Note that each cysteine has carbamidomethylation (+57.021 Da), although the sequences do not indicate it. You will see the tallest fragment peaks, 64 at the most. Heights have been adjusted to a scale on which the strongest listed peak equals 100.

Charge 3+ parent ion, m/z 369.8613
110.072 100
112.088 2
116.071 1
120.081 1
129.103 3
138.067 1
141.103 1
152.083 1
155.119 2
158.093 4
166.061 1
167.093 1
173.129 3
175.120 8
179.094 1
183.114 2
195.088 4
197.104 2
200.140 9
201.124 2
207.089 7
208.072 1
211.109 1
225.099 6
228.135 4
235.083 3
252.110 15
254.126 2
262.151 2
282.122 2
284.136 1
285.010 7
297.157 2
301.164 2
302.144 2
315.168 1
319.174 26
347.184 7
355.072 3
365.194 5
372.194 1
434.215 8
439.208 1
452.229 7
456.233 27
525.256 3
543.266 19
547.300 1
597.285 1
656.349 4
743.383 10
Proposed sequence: HNLSLSHGSR, 0.99
PTMs: none
Error: +3.6 ppm
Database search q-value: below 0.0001
Source protein: Small ribosomal subunit protein uS4 (rpsD, A0A0B7GZT0)
Position in protein: 156-165
Precursor neutral mass: 1106.562 Da
Ion assignments: H immonium = 110.072 | y4 = 456.233 | y3 = 319.174 | y5 = 543.266 | b2 = 252.110 | y7 = 743.383 | internal NL-CO = 200.140 | y1 = 175.120 | b4-H2O = 434.215 | internal SH-H2O = 207.089 | b4 = 452.229 | b3-H2O = 347.184 | internal SH = 225.099 | b3 = 365.194 | y6 = 656.349 | internal HG = 195.088 | internal NL = 228.135 | y1-NH3 = 158.093 | internal LS-CO = 173.129 | b2-NH3 = 235.083 | y5-H2O = 525.256 | internal NLS-H2O = 297.157 | internal LS-H2O = 183.114 | y2 = 262.151 | y3-NH3 = 302.144 | R-NH3 immonium = 112.088 | internal SH-CO = 197.104 | internal SHG = 282.122 | y3-H2O = 301.164 | internal LS = 201.124 | y7^2 = 372.194 | internal NLS = 315.168 | b5-H2O = 547.300 | internal HG-CO = 167.093 | y4-NH3 = 439.208

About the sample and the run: Recorded for this sample: material: cell pellet. The sample was digested using trypsin. Tandem mass spectra were obtained on Q Exactive.